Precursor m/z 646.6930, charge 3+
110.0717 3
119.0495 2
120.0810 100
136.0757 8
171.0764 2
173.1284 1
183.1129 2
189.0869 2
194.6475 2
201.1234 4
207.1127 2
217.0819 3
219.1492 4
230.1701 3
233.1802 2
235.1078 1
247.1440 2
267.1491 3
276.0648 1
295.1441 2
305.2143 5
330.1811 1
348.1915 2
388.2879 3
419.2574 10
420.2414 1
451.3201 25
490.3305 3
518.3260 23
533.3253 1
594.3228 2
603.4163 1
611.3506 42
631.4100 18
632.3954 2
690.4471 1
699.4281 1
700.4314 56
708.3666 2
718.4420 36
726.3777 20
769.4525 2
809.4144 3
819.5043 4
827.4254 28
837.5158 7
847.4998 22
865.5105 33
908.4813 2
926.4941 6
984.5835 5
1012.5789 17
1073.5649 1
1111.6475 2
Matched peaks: {"y1 +K[TMTpro]": 451.3201, "y2 +C[Carbamidomethyl]": 611.3506, "y3 +D": 726.3777, "y4 +T": 827.4254, "y5 +V": 926.4941, "y6 +F": 1073.5649, "b1 +[TMTpro]-N": 419.2574, "b2 +V": 518.3260, "b3 +L": 631.4100, "b4 +S": 718.4420, "b5 +F": 865.5105, "b6 +F": 1012.5789, "b7 +V": 1111.6475, "y2-NH3": 594.3228, "y3-H2O": 708.3666, "y4-H2O": 809.4144, "y5-H2O": 908.4813, "b4-H2O": 700.4314, "b5-H2O": 847.4998, "a2": 490.3305, "a3": 603.4163, "a4": 690.4471, "a5": 837.5158, "a6": 984.5835, "internal-LS-CO": 173.1284, "internal-LS-H2O": 183.1129, "internal-TD-CO": 189.0869, "internal-LS": 201.1234, "internal-SF-CO": 207.1127, "internal-TD": 217.0819, "internal-FV-CO": 219.1492, "internal-SF": 235.1078, "internal-FV": 247.1440, "internal-FF-CO": 267.1491, "internal-DC[Carbamidomethyl]": 276.0648, "internal-FF": 295.1441, "internal-LSF-H2O": 330.1811, "internal-LSF": 348.1915, "immonium F": 120.0810, "tag ion": 305.2143}
Peptide matches:
1. [TMTpro]-NVLSFFVTDC[Carbamidomethyl]K[TMTpro], secure, 99%
PTMs: a TMTpro tag on the N-terminus, carbamidomethylation on C10 and a TMTpro tag on K11; Intensity explained: 93%; Backbone bonds with an ion: 10 of 10; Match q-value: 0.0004; Protein: Complement factor B-like (LOC103052347, A0A9F2REA6); Position in protein: 209-219; Order taken from the database: none

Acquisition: organism=Python bivittatus. Conditions of this sample: material: heart ventricle tissue; mixed: pooled feeding timepoints (TMT multiplex). The digest was prepared with trypsin. Spectra were acquired on Q Exactive HF-X. Processing: isotope clusters collapsed and converted to charge 1; other peaks left as measured.